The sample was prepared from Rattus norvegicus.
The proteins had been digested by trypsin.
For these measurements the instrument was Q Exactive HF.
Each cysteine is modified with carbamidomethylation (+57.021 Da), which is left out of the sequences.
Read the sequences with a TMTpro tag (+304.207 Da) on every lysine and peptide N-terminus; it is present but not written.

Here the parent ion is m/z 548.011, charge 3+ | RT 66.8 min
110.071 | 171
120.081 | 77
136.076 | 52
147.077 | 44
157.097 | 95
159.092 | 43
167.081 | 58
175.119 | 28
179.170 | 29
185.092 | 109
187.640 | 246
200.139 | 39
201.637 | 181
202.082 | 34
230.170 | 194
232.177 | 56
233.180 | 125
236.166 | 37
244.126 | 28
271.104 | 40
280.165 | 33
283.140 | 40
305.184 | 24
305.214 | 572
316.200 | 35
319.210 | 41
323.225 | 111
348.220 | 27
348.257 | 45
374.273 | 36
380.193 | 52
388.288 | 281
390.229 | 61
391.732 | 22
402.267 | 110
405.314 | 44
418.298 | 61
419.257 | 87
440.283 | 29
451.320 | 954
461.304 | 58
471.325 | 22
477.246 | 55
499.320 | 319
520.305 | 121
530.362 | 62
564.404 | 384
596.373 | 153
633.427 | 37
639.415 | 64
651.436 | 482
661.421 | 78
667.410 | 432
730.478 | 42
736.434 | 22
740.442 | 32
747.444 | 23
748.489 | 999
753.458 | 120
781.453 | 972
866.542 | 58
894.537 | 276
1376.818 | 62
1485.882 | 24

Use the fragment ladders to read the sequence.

Precursor (3+) at m/z 548.011: neutral mass 1641.011 Da.

y series | from C-terminus | start H2O + H+ (19.018):
y1 451.320: +432.302 = K(+304.21)
y2 564.404: +113.084 = L/I
y3 651.436: +87.032 = S
y4 748.489: +97.053 = P
Final y -> MH+: 893.53 = an unread stretch

The b ladder begins at 1.007 (a proton) and is read from the N-terminus:
b1 402.267: +401.260 = P with the terminal +304.21
b2 499.320: +97.053 = P
b3 596.373: +97.053 = P
b4 667.410: +71.037 = A
b5 781.453: +114.043 = N
b6 894.537: +113.084 = L/I

The matched peptide reads PPPANLPSLK and has a calculated mass of 1641.011 Da. The masses do not tell L from I, so that choice is not read from the ladders.

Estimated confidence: 99%
What each peak is:
451.320 y1
564.404 y2
651.436 y3
748.489 y4
402.267 b1
499.320 b2
596.373 b3
667.410 b4
781.453 b5
894.537 b6
633.427 y3-H2O
730.478 y4-H2O
374.273 a1
471.325 a2
639.415 a4
753.458 a5
866.542 a6
157.097 internal-PS-CO
167.081 internal-PS-H2O
185.092 internal-PS
283.140 internal-PAN
380.193 internal-PPAN
305.214 tag ion